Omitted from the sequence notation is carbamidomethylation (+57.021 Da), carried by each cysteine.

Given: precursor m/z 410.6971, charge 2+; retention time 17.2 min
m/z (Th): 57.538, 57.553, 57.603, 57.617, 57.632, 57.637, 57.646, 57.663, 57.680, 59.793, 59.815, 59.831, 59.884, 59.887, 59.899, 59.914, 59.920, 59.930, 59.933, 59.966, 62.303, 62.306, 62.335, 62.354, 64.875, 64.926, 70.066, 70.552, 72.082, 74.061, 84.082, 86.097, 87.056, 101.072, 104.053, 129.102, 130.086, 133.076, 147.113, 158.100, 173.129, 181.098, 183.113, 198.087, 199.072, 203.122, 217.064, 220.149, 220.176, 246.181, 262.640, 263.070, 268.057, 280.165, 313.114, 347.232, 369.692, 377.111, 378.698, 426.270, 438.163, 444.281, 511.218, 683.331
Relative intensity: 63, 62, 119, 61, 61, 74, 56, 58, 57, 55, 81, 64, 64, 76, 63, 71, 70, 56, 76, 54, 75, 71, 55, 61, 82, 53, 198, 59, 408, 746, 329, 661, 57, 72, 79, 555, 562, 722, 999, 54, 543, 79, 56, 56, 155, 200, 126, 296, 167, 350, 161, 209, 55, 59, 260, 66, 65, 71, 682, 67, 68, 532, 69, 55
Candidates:
1) M[Oxidation]DNPTVK	secure, 99%
Formula: C33H57N9O13S
Matched intensity: 55%
Bonds covered: 5 of 6
Measured neutral mass: 819.380 Da
Matched peaks: 70.066 -> immonium P; 72.082 -> immonium V; 74.061 -> immonium T; 84.082 -> immonium K-NH3; 87.056 -> immonium N; 104.053 -> immonium M; 129.102 -> y1-H2O; 130.086 -> y1-NH3; 147.113 -> y1; 199.072 -> b2-CH4SO; 246.181 -> y2; 263.070 -> b2; 313.114 -> b3-CH4SO; 347.232 -> y3; 377.111 -> b3; 378.698 -> parent-CH4SO++; 426.270 -> y4-H2O; 444.281 -> y4; 511.218 -> b5-CH4SO

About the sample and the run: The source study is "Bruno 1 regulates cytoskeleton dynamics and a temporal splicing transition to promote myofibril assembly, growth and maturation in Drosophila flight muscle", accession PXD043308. Sample source (organism): Drosophila melanogaster. The sample: material: flight muscle. The sample was digested using trypsin. How were the spectra acquired? On Q Exactive HF, using HCD.